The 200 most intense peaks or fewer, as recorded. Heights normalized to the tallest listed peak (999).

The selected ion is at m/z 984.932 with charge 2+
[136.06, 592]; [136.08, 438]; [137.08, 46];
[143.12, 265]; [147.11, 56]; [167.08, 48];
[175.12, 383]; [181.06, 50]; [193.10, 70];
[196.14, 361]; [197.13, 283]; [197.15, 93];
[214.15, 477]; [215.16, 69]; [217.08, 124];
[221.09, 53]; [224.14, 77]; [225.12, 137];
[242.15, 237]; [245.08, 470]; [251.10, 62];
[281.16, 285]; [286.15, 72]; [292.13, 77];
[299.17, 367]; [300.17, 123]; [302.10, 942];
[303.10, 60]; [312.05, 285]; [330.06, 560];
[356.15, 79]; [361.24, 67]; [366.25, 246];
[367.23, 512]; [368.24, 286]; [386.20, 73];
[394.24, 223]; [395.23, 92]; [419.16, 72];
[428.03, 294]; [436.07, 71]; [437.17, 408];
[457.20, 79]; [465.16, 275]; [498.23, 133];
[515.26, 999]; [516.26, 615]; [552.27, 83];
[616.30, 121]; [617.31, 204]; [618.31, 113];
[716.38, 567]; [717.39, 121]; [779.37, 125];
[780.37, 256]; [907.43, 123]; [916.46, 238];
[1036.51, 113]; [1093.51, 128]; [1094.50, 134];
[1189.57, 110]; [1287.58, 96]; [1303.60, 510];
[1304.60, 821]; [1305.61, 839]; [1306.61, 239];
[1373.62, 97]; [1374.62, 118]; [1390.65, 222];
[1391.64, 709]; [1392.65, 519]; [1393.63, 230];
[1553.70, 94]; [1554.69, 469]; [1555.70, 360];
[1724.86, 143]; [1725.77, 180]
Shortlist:
#1 DEGYISDTGDAEPEETLK | 0.99
Mods: none | Formula: C82H125N19O37 | Calculated mass: 1967.8484 Da | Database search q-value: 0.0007 | Source protein: Glycerol-3-phosphate acyltransferase (plsB, A6TGV0) | Position in protein: 765-782 | Species: Klebsiella pneumoniae
Fragment assignments:
ion	m/z
imm. Y	136.08
imm. Y iso1	137.08
y1	147.11
a2	217.08
b2	245.08
b3	302.10
internal EPE	356.15
y3	361.24
a4	437.17
internal PEET	457.20
b4	465.16
y6	716.38
y6 iso1	717.39
y8	916.46
y11	1189.57
y12-NH3	1287.58
y12	1304.60
y12 iso1	1305.61
y13-H2O	1373.62
y13-H2O iso1	1374.62
y13	1391.64
y13 iso1	1392.65

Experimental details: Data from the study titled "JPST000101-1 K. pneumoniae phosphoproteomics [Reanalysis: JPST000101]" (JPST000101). The biological source of the sample is Klebsiella pneumoniae. Phosphoproteomics of bacteria using a phosphopeptide enrichment protocol designed to identify over 1000 phosphopeptides from a single bacterial sample, used to define serine/threonine phosphorylation motifs. The sample: extract: phosphopeptide enrichment. The digestion used trypsin. Spectra from TripleTOF 5600.